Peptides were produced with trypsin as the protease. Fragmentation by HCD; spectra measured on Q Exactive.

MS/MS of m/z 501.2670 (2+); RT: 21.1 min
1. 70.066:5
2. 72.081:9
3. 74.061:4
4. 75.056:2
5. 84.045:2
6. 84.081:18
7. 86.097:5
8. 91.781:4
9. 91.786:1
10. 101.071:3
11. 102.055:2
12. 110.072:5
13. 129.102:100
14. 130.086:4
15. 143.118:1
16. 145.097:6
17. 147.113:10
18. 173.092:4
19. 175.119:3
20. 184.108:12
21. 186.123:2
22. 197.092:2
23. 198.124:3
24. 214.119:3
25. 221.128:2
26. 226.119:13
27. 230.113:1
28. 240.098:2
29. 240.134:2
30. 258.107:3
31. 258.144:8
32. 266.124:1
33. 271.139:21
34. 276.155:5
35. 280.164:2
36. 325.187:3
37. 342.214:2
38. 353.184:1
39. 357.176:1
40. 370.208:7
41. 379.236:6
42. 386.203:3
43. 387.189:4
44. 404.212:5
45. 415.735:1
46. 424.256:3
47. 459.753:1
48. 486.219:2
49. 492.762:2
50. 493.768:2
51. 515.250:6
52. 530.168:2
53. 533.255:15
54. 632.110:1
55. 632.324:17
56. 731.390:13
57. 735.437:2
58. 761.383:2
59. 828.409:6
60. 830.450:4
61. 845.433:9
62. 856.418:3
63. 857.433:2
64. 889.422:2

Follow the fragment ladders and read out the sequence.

The neutral mass of the precursor (m/z 501.2670, 2+) is 1000.519 Da.

y fragments, read from the C-terminus, starting with one water and one proton (19.018):
y1 147.113: +128.095 = K
y2 276.155: +129.042 = E
y3 404.212: +128.057 = Q
y4 533.255: +129.043 = E
y5 632.324: +99.069 = V
y6 731.390: +99.066 = V
y7 845.433: +114.043 = N
The whole peptide (MH+) lies 156.09 above the last y ion, matching V with the terminal +57.02

b series read N-terminus first; origin at a proton (1.007):
b2 271.139: +270.132 = a mass that would fit N + R
b3 370.208: +99.069 = V

Sequence matched: [Carbamidomethyl]-VNVVEQEK (theoretical mass 1000.519 Da).

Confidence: good, 90%
Peaks accounted for:
- imm(V), 72.081
- imm(E-H2O), 84.045
- imm(K-NH3), 84.081
- imm(Q), 101.071
- imm(E), 102.055
- a1, 129.102
- y1-NH3, 130.086
- y1, 147.113
- int(NV-CO), 186.123
- int(NV), 214.119
- int(EQ-CO), 230.113
- int(EQ-H2O), 240.098
- int(EQ), 258.107
- y2-H2O, 258.144
- b2, 271.139
- y2, 276.155
- a3, 342.214
- b3-NH3, 353.184
- int(VEQ), 357.176
- b3, 370.208
- y3-H2O, 386.203
- y3-NH3, 387.189
- y3, 404.212
- int(VEQE), 486.219
- y4-H2O, 515.250
- y4, 533.255
- y5, 632.324
- y6, 731.390
- y7-NH3, 828.409
- y7, 845.433